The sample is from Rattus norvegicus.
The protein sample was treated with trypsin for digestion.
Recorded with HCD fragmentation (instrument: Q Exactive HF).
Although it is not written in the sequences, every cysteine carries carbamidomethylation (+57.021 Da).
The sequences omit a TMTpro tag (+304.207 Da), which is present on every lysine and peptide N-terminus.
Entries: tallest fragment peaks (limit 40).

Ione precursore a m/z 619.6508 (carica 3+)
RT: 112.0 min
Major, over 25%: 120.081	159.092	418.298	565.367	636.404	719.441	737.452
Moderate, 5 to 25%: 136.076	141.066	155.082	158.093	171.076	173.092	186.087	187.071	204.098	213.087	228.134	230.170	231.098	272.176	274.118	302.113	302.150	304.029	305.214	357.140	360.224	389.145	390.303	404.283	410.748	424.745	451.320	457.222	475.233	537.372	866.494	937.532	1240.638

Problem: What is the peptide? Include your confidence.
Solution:
  LFATEATSDWLNAN 0.99

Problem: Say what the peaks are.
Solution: y2 = 204.098, b1 = 418.298, b2 = 565.367, b3 = 636.404, b4 = 737.452, b5 = 866.494, b6 = 937.532, b9 = 1240.638, y2-H2O = 186.087, y2-NH3 = 187.071, b4-H2O = 719.441, a1 = 390.303, a2 = 537.372, internal AT-H2O = 155.082, internal AT = 173.092, internal TE-H2O = 213.087, internal LN = 228.134, internal TE = 231.098, internal DW-CO = 274.118, internal DW = 302.113, internal SDW = 389.145, Imm-F = 120.081, Imm-W = 159.092, whole tag = 305.214

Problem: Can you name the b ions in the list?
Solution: b1, b2, b3, b4, b5, b6 and b9.

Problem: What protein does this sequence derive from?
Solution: Carbamoyl-phosphate synthase [ammonia], mitochondrial (Cps1, P07756), residues 1388 to 1401.

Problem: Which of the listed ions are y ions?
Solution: y2.